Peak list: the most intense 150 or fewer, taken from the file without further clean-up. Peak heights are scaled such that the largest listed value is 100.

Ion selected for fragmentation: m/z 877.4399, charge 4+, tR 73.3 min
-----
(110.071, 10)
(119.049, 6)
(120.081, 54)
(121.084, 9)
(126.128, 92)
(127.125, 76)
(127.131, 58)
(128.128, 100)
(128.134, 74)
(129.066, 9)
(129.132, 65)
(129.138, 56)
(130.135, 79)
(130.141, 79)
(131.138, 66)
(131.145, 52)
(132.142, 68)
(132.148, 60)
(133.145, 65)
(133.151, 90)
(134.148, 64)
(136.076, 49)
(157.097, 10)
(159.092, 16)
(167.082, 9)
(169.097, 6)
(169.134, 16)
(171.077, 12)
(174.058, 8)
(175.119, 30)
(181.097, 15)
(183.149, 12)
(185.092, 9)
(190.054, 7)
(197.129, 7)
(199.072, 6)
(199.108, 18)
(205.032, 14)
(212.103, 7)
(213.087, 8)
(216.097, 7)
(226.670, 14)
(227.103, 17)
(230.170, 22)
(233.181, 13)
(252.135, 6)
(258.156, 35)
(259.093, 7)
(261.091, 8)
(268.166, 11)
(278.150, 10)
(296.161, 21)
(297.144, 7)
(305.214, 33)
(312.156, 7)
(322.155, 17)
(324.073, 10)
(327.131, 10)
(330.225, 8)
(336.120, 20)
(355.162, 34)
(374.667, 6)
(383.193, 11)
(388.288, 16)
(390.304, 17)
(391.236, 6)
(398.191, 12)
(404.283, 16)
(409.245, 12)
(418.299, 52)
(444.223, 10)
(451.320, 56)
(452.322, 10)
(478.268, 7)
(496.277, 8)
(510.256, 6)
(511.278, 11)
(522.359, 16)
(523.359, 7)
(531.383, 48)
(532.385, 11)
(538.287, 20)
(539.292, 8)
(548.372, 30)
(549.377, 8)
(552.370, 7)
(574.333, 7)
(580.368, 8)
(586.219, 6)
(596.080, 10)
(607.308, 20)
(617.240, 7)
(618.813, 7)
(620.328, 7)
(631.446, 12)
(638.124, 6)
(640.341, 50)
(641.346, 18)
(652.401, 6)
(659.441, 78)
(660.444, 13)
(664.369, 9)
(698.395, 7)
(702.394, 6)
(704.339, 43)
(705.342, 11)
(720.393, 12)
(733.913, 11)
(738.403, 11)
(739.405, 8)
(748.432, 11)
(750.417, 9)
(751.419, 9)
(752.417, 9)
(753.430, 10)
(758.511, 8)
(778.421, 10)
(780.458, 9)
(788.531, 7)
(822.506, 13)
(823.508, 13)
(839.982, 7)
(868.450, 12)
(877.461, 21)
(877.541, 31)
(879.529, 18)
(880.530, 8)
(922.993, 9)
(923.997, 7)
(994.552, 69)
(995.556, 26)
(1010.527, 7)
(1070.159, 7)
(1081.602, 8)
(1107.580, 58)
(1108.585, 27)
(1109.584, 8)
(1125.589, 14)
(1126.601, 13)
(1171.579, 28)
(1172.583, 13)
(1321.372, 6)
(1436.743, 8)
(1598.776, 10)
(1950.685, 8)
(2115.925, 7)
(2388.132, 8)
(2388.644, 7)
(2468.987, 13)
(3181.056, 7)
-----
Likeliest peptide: (tmtpro)-LLQYGDMEEGASPPTLESLPEQLPVADM(ox)R (strong, 90%)
Modifications: a TMTpro tag on the N-terminus and oxidation on M28; Chemical formula: C146[13C]7H245N35[15N]2O52S2; Precursor error: +0.7 ppm; Share of listed intensity explained: 69%; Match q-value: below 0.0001; Protein: Engulfment and cell motility protein 3 (ELMO3, Q96BJ8); Protein's organism: Homo sapiens; Residues the ladder does not order: E8-S12, P13-L19, P20-L23, P24-D27
Annotation:
126.13  tag reporter
127.13  tag reporter
127.13  tag reporter
128.13  tag reporter
128.13  tag reporter
129.13  tag reporter
129.14  tag reporter
130.14  tag reporter
130.14  tag reporter
131.14  tag reporter
131.15  tag reporter
132.14  tag reporter
132.15  tag reporter
133.15  tag reporter
133.15  tag reporter
134.15  tag reporter
136.08  imm(Y)
175.12  y1
216.10  internal GAS
258.16  y2-CH4SO
268.17  internal PVA
278.15  internal PPT-H2O
296.16  internal PPT
305.21  cleaved tag
322.16  y2
336.12  internal YGD
355.16  internal PEQ
383.19  internal SPPT
390.30  a1
409.25  internal PPTL
418.30  b1
444.22  y4-CH4SO
531.38  b2
532.39  b2 iso1
538.29  internal PPTLE
539.29  internal PPTLE iso1
631.45  a3
640.34  y6-CH4SO
641.35  y6-CH4SO iso1
659.44  b3
660.44  b3 iso1
664.37  internal PEQLPV
704.34  y6
705.34  y6 iso1
753.43  y7-CH4SO
822.51  b4
823.51  b4 iso1
879.53  b5
880.53  b5 iso1
994.55  b6
995.56  b6 iso1
1010.53  y9-CH4SO
1107.58  b7-H2O
1108.59  b7-H2O iso1
1109.58  b7-H2O iso2
1125.59  b7
1126.60  b7 iso1
1171.58  y10
1172.58  y10 iso1
1436.74  y13-CH4SO
1598.78  b12

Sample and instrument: Species of origin: Homo sapiens. Sample conditions: strain: LNCaP; material: nuclear lysate. Proteins were subjected to digestion with trypsin. Run on Orbitrap Exploris 480, fragmented with HCD.